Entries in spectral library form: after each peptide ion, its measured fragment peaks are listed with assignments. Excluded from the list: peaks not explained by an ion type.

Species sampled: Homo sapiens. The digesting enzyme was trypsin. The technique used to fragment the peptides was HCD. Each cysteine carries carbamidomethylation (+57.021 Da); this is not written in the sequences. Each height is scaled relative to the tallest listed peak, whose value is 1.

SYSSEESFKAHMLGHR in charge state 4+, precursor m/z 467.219
110.0714=0.046 "H immonium"; 120.0807=0.036 "F immonium"; 136.0754=0.275 "Y immonium"
147.0760=0.085 "internal SS-CO"; 157.0604=0.057 "internal SS-H2O"; 175.0710=0.069 "internal SS"
175.1186=0.142 "y1+"; 189.0865=0.049 "internal SE-CO"; 199.0709=0.043 "internal SE-H2O"
209.1028=0.019 "internal AH"; 217.0815=0.053 "internal SE"; 223.1071=1.000 "a2+"
241.0812=0.036 "internal EE-H2O"; 251.1021=0.089 "b2+"; 259.0917=0.026 "internal EE"
276.1698=0.029 "internal FK"; 307.1647=0.022 "y5++"; 312.1763=0.024 "y2+"
328.1121=0.026 "internal SEE-H2O"; 346.1226=0.020 "internal SEE"; 369.1982=0.190 "y3+"
375.6941=0.045 "y6++"; 411.2135=0.031 "y7++"; 434.2395=0.021 "internal SFKA"
482.2825=0.252 "y4+"; 510.2482=0.042 "y13+++"; 539.2579=0.051 "y14+++"
548.7944=0.061 "y9++"; 592.3099=0.157 "y10++"; 613.3222=0.197 "y5+"
647.8248=0.092 "y11-H2O++"; 656.8307=0.148 "y11++"; 712.3463=0.085 "y12-H2O++"
721.3525=0.116 "y12++"; 750.3806=0.155 "y6+"; 764.8676=0.049 "y13++"
821.4178=0.178 "y7+"; 949.5144=0.037 "y8+"
Probability correct: 99%